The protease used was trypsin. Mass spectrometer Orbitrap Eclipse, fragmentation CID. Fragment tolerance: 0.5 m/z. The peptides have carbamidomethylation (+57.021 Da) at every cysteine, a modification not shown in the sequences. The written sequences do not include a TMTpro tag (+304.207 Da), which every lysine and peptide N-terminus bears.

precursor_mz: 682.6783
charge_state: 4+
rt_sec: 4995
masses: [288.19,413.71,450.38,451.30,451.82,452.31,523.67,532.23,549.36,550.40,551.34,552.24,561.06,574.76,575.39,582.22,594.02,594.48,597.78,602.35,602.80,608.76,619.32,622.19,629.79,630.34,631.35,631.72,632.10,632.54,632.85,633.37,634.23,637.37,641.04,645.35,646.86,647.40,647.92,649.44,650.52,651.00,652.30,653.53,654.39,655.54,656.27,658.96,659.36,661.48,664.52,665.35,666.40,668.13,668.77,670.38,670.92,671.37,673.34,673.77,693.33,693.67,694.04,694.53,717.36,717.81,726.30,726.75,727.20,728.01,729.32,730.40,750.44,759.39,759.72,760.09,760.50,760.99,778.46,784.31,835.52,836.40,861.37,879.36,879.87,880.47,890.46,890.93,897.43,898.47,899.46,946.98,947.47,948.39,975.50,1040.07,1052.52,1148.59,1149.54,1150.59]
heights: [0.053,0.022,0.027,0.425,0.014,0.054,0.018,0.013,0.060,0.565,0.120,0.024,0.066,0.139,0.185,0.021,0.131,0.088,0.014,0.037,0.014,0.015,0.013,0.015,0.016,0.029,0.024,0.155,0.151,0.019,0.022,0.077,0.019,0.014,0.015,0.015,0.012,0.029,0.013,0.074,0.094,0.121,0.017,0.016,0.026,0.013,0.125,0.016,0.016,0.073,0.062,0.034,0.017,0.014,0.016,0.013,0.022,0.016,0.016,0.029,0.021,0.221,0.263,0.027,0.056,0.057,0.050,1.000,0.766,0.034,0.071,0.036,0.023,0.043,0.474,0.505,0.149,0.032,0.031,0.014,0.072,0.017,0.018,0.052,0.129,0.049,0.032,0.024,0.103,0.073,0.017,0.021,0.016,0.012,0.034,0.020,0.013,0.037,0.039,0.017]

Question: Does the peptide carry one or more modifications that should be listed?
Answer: No modification to report.

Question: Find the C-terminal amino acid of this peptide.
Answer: Residue: lysine (K).

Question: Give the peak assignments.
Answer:
451.30  y1+
550.40  y2+
551.34  y2+ iso1
631.72  b12+++
649.44  y3+
651.00  b6++ or b13+++
654.39  b3-H2O+
655.54  b3-H2O+ iso1
694.04  b14+++
727.20  b15+++
760.09  b16+++
778.46  y4+
835.52  y5+
836.40  y5+ iso1
1040.07  b14++

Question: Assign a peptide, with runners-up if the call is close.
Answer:
- THEVKPPAVIVIGEVVK, 0.99

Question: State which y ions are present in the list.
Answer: y1, y2, y3, y4 and y5.

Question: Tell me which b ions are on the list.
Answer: b12, b14, b15 and b16.